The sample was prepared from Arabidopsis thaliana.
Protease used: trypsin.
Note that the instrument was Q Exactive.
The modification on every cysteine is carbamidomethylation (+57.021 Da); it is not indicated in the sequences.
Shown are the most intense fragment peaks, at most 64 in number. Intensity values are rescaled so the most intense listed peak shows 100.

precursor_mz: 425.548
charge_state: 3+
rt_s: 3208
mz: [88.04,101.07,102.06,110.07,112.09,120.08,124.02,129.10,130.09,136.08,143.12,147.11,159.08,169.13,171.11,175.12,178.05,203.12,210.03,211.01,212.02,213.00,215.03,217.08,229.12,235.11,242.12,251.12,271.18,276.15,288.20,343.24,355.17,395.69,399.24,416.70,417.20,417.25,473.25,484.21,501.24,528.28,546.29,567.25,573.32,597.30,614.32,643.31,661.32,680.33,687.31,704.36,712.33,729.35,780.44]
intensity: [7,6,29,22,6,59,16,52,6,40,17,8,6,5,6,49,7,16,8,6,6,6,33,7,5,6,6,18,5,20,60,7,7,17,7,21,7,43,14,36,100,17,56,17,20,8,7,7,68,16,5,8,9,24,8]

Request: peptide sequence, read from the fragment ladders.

The precursor ion at m/z 425.548 carries charge 3+, so its neutral mass is 1273.622 Da.

y-ion ladder, read starting at the C-terminus, from H2O plus a proton (19.018):
y1 175.12: +156.10 = R
y2 288.20: +113.08 = L/I
y3 417.25: +129.05 = E
y4 546.29: +129.04 = E
y5 661.32: +115.03 = D
MH+ - last y ion: 613.31 = residues not identified by this step

b ladder, starting at 1.007 for a proton, read from the N-terminus:
b ion 501.24: +500.23 = residues not identified by this step
b ion 614.32: +113.08 = L/I
b ion 729.35: +115.03 = D

So far the sequence reads [gap 500.23]LDEELR, with masses in place of the unread parts. L = Leu or Ile.

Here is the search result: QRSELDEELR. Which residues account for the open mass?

500.23: QRSE, 500.234 by calculation
Calculated mass 1273.626 Da; observed 1273.622 Da.

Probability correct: 0.99
Annotated peaks: Imm-D 88.04, a1 101.07, Imm-E 102.06, Imm-R-17 112.09, y1 175.12, int(SE) 217.08, int(LD) 229.12, b4-18^2+ 242.12, b4^2+ 251.12, y2-17 271.18, y2 288.20, b3-17 355.17, y3-18 399.24, y3 417.25, a4 473.25, b4-17 484.21, b4 501.24, y4-18 528.28, y4 546.29, b5-17 597.30, b5 614.32, y5-18 643.31, y5 661.32, b6-17 712.33, b6 729.35